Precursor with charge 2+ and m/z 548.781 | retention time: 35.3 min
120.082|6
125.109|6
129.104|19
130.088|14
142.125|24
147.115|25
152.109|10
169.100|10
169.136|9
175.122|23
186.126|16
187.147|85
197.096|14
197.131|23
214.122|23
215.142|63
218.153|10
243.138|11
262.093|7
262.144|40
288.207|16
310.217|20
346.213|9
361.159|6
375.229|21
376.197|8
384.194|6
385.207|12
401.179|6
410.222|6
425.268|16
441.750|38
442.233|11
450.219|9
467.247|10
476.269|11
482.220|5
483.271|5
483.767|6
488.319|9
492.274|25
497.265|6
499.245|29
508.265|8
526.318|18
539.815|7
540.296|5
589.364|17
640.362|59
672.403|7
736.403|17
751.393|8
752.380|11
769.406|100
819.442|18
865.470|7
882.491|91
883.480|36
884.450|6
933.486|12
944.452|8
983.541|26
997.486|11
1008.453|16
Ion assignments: 147.12 = y1, 262.14 = y2, 375.23 = y3, 488.32 = y4, 589.36 = y5, 736.40 = y6, 997.49 = y8, 499.25 = y8 2+, 214.12 = b2, 361.16 = b3, 129.10 = y1-H2O, 130.09 = y1-NH3, 672.40 = y6-CH4SO, 819.44 = y7-CH4SO, 933.49 = y8-CH4SO, 467.25 = y8-CH4SO 2+, 197.10 = b2-NH3, 186.13 = a2
Ranked matches: {"VNM[Oxidation]M[Oxidation]TLLDK": "99%"}
PTMs: oxidation on M3 and oxidation on M4 | Chemical formula: C45H81N11O16S2 | Calculated mass: 1095.5304 Da | Matched intensity: 25%

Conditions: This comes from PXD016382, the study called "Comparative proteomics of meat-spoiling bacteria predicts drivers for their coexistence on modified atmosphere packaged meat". Recorded for this sample: material: bacterial cells; medium: meat simulation medium; time: exponential growth phase. Enzymatic digestion was performed using trypsin. Fragment spectra were generated by HCD and measured on Q Exactive HF-X.